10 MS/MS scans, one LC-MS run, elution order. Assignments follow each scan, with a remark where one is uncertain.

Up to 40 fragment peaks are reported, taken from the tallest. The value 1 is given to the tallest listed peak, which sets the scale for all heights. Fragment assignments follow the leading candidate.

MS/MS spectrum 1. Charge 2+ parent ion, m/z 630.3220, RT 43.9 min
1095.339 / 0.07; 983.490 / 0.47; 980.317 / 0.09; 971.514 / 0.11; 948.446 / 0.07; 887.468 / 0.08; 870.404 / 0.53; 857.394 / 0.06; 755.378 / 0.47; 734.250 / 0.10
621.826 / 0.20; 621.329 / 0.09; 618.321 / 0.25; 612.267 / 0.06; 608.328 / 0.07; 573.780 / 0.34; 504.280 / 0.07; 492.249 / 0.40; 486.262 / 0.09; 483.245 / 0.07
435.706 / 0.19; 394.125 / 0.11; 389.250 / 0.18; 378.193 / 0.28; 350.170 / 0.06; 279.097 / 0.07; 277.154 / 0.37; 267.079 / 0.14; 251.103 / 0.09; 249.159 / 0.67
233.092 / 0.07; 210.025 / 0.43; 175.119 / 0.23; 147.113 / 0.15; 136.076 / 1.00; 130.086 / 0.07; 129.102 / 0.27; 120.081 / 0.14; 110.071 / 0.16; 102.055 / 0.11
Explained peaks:
110.071	immonium H
136.076	immonium Y
175.119	y1
249.159	a2
277.154	b2
378.193	y6 2+
389.250	y3
435.706	y7 2+
483.245	y8-H2O 2+
486.262	y4-H2O
492.249	y8 2+
504.280	y4
573.780	y9 2+
618.321	y5
755.378	y6
870.404	y7
983.490	y8
Rank 1: LYLDHNN[Deamidated]LTR - 95%; LYLDHN[Deamidated]NLTR - 5%
The fragments leave the site open.
PTMs: deamidation on N7
Measured neutral mass: 1258.629 Da
Residues the ladder does not order: L8-T9

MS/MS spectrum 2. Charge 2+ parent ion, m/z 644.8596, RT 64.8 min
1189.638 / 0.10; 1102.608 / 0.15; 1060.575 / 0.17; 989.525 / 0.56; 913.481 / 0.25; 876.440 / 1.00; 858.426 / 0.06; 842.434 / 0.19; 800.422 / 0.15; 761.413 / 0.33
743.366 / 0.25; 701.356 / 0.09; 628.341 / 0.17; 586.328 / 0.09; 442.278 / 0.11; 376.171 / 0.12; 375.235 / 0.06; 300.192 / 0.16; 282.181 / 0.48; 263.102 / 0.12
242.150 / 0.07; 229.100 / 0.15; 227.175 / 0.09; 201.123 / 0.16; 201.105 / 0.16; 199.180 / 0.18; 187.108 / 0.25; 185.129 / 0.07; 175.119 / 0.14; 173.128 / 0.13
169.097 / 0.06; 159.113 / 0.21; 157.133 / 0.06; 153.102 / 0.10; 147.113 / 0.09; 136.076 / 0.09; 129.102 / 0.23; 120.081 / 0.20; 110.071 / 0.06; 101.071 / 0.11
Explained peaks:
159.113	a2
169.097	b2-H2O
173.128	int(SL-CO)
175.119	y1
187.108	b2
199.180	int(LL-CO)
201.123	int(SL)
227.175	int(LL)
282.181	b3-H2O
300.192	b3
375.235	y3
761.413	y7
858.426	y8-H2O
876.440	y8
989.525	y9
1102.608	y10
1189.638	y11
Rank 1: VSLLDN[Deamidated]GTLTVR - 99%
PTMs: deamidation on N6
Measured neutral mass: 1287.705 Da
Residues the ladder does not order: N6-L9, T10-V11
Probable co-eluting peptide: FDIAVDGEPLGR, charge 2, m/z 644.83; its peaks: b2 263.102, y4 442.278, y6 628.341, y7 743.366, y8 842.434

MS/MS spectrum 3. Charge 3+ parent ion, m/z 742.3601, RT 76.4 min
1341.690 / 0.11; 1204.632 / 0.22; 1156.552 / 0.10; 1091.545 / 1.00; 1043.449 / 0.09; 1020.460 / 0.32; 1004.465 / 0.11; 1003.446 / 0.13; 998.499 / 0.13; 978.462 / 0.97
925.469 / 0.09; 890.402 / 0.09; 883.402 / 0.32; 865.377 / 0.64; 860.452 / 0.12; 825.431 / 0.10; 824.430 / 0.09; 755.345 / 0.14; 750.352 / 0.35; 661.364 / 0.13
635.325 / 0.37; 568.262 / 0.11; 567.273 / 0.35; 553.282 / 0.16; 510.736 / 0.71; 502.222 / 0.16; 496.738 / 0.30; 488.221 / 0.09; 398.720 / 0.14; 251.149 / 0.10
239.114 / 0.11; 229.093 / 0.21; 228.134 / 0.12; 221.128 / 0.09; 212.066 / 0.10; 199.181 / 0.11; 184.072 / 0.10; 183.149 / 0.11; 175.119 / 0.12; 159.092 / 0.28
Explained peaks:
175.119	y1
212.066	b2-NH3
229.093	b2
251.149	int(HI)
502.222	b8-NH3 2+
510.736	b8 2+
567.273	b9 2+
635.325	y5
750.352	y6
755.345	b6
860.452	y14 2+
865.377	y7
883.402	b7
978.462	y8
998.499	y16 2+
1003.446	b8-NH3
1020.460	b8
1091.545	y9
1204.632	y10
1341.690	y11
Rank 1: NNFEHIQHIIIDDAQNFR with an M+1 precursor - 90%
PTMs: none
Measured neutral mass: 2224.058 Da (M+1 peak)
Residues the ladder does not order: F3-E4, H5-I6, A14-F17

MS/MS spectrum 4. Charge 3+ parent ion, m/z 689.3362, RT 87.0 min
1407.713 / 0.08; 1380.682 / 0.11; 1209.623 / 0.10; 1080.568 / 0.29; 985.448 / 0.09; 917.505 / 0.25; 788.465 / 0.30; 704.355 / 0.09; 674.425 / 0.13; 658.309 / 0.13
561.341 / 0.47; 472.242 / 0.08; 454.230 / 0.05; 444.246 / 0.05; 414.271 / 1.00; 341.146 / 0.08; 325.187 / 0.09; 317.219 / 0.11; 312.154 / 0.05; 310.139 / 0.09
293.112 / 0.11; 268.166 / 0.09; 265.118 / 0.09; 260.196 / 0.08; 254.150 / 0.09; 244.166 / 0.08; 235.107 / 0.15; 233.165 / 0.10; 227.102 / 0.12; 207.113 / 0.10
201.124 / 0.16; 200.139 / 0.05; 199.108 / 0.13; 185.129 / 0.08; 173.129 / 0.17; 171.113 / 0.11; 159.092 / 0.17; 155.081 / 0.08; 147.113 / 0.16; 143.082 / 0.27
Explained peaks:
143.082	b2
147.113	y1
155.081	int(PG)
171.113	int(GL)
173.129	int(SL-CO)
185.129	int(LA)
199.108	int(PT)
201.124	int(SL)
260.196	y2
265.118	int(EY-CO)
268.166	int(PGL)
293.112	int(EY)
317.219	y3
341.146	b4-H2O
414.271	y4
444.246	a5
454.230	b5-H2O
472.242	b5
561.341	y5
658.309	b7
674.425	y6
704.355	y12 2+
788.465	y7
917.505	y8
985.448	b10
1080.568	y9
1209.623	y10
1407.713	y12
Rank 1: AAESLADPTEYENLFPGLK with an M+1 precursor - 90%
PTMs: none
Measured neutral mass: 2064.987 Da (M+1 peak)
Residues the ladder does not order: E3-L5, A6-D7, P8-T9

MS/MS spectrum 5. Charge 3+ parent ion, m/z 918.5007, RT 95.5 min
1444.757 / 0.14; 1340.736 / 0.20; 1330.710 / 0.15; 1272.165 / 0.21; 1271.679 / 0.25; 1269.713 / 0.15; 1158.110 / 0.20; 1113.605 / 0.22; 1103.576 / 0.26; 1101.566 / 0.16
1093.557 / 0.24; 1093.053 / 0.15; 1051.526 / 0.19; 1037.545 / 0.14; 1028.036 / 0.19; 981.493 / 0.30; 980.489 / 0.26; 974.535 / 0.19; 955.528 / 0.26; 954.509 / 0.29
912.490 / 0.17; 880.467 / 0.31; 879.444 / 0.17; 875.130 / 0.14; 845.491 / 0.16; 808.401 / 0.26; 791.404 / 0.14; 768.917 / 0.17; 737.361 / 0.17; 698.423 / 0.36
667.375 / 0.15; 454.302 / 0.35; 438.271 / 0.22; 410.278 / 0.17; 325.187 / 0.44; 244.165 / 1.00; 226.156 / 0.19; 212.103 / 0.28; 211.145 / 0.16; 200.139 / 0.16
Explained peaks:
211.145	b2
212.103	int(PN)
226.156	y2-H2O
244.165	y2
325.187	b3
410.278	a4
438.271	b4
454.302	y4
698.423	y6
768.917	b13 2+
791.404	y13 2+
845.491	y7
880.467	y22 3+
912.490	parent-NH3 3+
954.509	b16 2+
974.535	y8
1028.036	b17 2+
1037.545	y17 2+
1093.053	y18-NH3 2+
1093.557	y18-NH3 2+ isotope
1101.566	y18 2+
1103.576	y9
1158.110	y19 2+
1271.679	y21 2+
1330.710	y11
1444.757	y12
Rank 1: LPNLLQLHLEHNNLEEFPFPLPK with an M+1 precursor - 90%
PTMs: none
Measured neutral mass: 2752.480 Da (M+1 peak)
Residues the ladder does not order: L7-E10, P18-F19, P20-L21, P22-K23

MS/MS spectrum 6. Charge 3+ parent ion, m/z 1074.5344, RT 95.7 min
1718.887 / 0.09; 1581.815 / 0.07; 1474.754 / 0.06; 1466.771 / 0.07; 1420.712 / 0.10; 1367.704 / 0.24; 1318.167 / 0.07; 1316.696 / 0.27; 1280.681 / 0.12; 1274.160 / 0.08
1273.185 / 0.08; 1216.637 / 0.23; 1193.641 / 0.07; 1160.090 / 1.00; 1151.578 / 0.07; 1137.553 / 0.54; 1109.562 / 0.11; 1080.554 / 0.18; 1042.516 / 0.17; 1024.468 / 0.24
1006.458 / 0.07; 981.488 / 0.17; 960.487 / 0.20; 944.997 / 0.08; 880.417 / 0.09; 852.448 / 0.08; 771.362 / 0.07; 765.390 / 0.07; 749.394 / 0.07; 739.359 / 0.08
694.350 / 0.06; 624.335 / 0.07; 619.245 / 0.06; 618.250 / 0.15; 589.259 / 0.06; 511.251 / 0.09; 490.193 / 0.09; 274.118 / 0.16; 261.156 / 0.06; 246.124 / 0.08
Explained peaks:
246.124	a2
274.118	b2
490.193	b4
589.259	b5
749.394	y6
771.362	b7-H2O
944.997	y18 2+
960.487	y8
981.488	b9-H2O
1151.578	y22-NH3 2+
1160.090	y22 2+
1216.637	y23 2+
1273.185	y24 2+
1316.696	y25 2+
1420.712	y13
1718.887	y16
Rank 1: SWTDVSLLPAFDAVGQLSSGTKPNPQVYSR with an M+1 precursor - 90%
PTMs: none
Measured neutral mass: 3220.581 Da (M+1 peak)
Residues the ladder does not order: S1-W2, T3-D4, P9-D12, A13-V14, G15-L17, S18-K22, P23-N24, P25-R30

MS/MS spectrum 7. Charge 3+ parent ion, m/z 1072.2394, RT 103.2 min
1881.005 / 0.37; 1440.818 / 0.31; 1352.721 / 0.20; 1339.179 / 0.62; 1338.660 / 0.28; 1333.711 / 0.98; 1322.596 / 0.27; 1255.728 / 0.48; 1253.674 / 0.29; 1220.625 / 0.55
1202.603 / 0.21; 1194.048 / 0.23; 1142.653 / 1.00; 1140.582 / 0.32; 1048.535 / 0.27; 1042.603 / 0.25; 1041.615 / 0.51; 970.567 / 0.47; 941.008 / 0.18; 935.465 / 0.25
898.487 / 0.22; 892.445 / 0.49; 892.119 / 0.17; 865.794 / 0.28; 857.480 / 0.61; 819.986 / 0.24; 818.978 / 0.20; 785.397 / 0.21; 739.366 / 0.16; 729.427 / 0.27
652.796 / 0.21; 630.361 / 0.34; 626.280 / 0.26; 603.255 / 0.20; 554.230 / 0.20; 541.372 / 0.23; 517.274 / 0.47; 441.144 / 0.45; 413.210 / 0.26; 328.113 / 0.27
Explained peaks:
328.113	int(PDD)
517.274	y4
626.280	int(PDDLGQ)
630.361	y5
729.427	y6
857.480	y7
935.465	b8
941.008	y17 2+
970.567	y8
1041.615	y9
1048.535	b9
1142.653	y10
1202.603	b11-H2O
1220.625	b11
1255.728	y11
1333.711	b12
1440.818	y13
1881.005	y17
Rank 1: VLDLHDNQLTALPDDLGQLTALQVLNVER with an M+1 precursor - 90%
PTMs: none
Measured neutral mass: 3213.696 Da (M+1 peak)
Residues the ladder does not order: V1-Q8, T10-A11, P13-L16, G17-Q18, N26-R29

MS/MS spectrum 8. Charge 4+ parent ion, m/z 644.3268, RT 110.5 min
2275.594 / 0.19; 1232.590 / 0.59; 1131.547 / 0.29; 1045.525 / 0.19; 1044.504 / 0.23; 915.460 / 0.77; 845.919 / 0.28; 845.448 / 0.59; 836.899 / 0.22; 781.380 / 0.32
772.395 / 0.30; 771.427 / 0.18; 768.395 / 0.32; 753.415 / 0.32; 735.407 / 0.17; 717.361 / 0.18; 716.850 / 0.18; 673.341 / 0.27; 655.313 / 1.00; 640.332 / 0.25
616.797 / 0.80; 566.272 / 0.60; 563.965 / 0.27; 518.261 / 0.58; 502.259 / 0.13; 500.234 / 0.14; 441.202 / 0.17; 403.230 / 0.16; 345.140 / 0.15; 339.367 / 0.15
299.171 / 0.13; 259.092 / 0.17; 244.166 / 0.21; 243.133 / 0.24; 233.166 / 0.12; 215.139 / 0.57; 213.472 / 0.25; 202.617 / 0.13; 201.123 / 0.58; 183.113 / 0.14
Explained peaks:
183.113	b2-H2O
201.123	b2
215.139	int(LT)
243.133	int(IE)
259.092	int(EE)
345.140	int(TQN[Deamidated])
403.230	y3
518.261	y4
566.272	y9 2+
616.797	y10 2+
640.332	b6-H2O
655.313	y5
673.341	y11 2+
716.850	y12 2+
753.415	b7-H2O
768.395	y6
771.427	b7
781.380	y13 2+
836.899	y14-H2O 2+
915.460	y7
1044.504	y8
1131.547	y9
1232.590	y10
Rank 1: VTQN[Deamidated]LTLIEESLTSEFIHDIDR - 50%; VTQ[Deamidated]NLTLIEESLTSEFIHDIDR - 45%
The fragments leave the site open.
Measured neutral mass: 2573.278 Da

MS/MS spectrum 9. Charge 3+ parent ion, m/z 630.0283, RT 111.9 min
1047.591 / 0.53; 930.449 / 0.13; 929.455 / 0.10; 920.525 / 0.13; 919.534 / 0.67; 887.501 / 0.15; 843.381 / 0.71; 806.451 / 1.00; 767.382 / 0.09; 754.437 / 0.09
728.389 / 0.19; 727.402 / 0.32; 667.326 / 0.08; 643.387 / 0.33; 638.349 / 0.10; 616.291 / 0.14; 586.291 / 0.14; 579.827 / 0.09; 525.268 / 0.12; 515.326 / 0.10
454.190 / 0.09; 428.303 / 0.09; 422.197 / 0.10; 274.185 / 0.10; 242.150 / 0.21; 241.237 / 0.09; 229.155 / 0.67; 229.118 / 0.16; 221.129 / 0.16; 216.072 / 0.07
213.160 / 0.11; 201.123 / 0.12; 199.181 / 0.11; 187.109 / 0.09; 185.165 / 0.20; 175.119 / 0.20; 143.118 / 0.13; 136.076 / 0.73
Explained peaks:
136.076	immonium Y
175.119	y1
185.165	int(VL-CO)
201.123	int(LS)
213.160	int(VL)
229.118	int(DL)
242.150	int(IQ)
274.185	y2
515.326	y4
525.268	b5-H2O
638.349	b6-H2O
643.387	y5
727.402	b7
806.451	y6
919.534	y7
1047.591	y8
Rank 1: QVLSDLAIQIYQQLVR with an M+1 precursor - 90%
PTMs: none
Measured neutral mass: 1887.063 Da (M+1 peak)
Residues the ladder does not order: Q1-A7, Q13-L14

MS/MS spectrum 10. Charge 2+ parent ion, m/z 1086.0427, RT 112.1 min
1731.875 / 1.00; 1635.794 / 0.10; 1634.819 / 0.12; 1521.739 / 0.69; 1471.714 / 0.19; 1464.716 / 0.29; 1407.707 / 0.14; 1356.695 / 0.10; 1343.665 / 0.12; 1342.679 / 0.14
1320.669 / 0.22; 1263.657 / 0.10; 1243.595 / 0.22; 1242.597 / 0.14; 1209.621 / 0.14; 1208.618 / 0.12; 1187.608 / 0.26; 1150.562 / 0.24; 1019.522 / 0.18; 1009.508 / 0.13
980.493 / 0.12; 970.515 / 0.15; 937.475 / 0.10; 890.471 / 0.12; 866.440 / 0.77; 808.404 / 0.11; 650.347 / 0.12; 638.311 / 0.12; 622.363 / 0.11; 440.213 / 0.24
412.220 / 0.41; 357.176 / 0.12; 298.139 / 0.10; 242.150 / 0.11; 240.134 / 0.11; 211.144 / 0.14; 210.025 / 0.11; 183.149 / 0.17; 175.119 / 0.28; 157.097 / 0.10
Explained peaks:
175.119	y1
183.149	int(PL-CO)
211.144	int(PL)
412.220	a5
440.213	b5
650.347	b7
866.440	y17 2+
890.471	y8
1019.522	y9
1150.562	y10
1263.657	y11
1320.669	y12
1407.707	y13
1464.716	y14
1521.739	y15
1634.819	y16
1731.875	y17
Rank 1: GN[Deamidated]GPLPLGGSGLMEEMSALLAR - 99%
PTMs: deamidation on N2
Measured neutral mass: 2170.071 Da
Residues the ladder does not order: G1-L5, E15-A21

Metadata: Sample source (organism): Homo sapiens. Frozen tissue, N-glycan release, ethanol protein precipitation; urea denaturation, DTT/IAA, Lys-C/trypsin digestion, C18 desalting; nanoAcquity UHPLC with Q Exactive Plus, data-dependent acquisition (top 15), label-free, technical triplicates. Recorded for this sample: material: lung tissue; clinical group: lung adenocarcinoma tumor; method: nanoLC-MS/MS, Q Exactive Plus, data-dependent, label-free. Digestion was done with trypsin. The peptide ions were fragmented by HCD.